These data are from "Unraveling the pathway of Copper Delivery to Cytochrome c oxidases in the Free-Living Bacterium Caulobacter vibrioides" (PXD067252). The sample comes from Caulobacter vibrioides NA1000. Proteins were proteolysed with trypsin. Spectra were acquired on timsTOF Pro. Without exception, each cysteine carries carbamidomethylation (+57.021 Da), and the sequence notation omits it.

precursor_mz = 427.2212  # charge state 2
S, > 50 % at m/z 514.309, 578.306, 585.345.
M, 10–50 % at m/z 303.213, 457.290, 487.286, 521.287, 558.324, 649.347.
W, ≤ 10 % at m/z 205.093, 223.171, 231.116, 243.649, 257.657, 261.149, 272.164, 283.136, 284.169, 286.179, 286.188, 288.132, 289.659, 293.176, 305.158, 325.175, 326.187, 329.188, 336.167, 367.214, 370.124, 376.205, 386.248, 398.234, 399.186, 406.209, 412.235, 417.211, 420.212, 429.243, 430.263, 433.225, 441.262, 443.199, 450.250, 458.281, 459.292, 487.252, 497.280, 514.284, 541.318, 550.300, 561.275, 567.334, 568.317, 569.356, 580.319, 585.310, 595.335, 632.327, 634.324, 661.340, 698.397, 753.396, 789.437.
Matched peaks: 205.093 (b2) | 257.657 (y5-CH4SO²⁺) | 261.149 (y4²⁺) | 286.188 (y2-NH3) | 289.659 (y5²⁺) | 293.176 (y6-CH4SO²⁺) | 303.213 (y2) | 325.175 (y6²⁺) | 386.248 (y3-CH4SO) | 433.225 (y3-NH3) | 450.250 (y3) | 457.290 (y4-CH4SO) | 514.309 (y5-CH4SO) | 521.287 (y4) | 561.275 (y5-NH3) | 578.306 (y5) | 585.345 (y6-CH4SO) | 632.327 (y6-NH3) | 649.347 (y6)
Top candidate: GFAGAM(ox)KR, secure, 99%
Modifications: oxidation on M6; Molecular formula: C36H60N12O10S; Precursor error: +0.3 ppm; Share of listed intensity explained: 74%; Bonds covered: 5 of 7; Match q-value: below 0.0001; Source protein: Large ribosomal subunit protein uL3 (rplC, Q9A8V3); Position in protein: 123-130; Order taken from the database: G1-F2, K7-R8